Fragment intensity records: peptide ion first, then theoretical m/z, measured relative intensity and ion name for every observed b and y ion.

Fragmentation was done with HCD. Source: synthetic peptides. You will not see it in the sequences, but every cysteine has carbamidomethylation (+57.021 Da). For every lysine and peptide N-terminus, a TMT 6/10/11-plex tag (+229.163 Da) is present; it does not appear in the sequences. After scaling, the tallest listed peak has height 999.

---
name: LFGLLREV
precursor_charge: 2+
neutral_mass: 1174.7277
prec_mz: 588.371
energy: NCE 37
mz_array: [118.09,343.25,403.23,465.31,490.32,529.83,547.34,660.43,686.42,773.51,833.49]
intensity_array: [50,999,50,360,170,50,240,619,120,240,380]
annotation: ["y1","b1","y3","b6++","b2","b7++","b3","b4","y6","b5","y7"]

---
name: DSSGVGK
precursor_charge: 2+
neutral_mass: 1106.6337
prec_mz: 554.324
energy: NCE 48
mz_array: [345.20,376.28,432.23,433.30,519.26,576.28,589.39,675.35,763.45]
intensity_array: [959,869,240,999,470,879,250,320,450]
annotation: ["b1","y1","b2","y2","b3","b4","y4","b5","y6"]

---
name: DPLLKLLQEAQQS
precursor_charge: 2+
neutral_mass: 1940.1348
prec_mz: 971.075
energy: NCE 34
mz_array: [234.11,345.20,555.33,569.88,626.43,668.42,690.45,754.98,790.49,854.52,918.55,1025.68,1138.76,1251.84,1273.73,1379.90,1596.95]
intensity_array: [90,899,140,230,440,160,529,999,849,879,559,120,130,90,100,100,210]
annotation: ["y2","b1","b3","b6++","b7++","b4","b8++","b9++","b10++","b11++","b12++","b5","b6","b7","y9","b8","y12"]

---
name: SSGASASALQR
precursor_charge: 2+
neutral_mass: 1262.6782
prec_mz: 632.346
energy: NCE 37
mz_array: [175.12,303.18,317.20,404.23,416.26,461.26,532.29,574.33,619.32,645.37,690.36,732.40,777.39,803.44,848.43,860.46,947.49,961.52,1089.57]
intensity_array: [999,90,210,120,60,90,220,60,210,90,260,170,450,90,759,210,350,470,320]
annotation: ["y1","y2","b1","b2","y3","b3","b4","y5","b5","y6","b6","y7","b7","y8","b8","y9","y10","b9","b10"]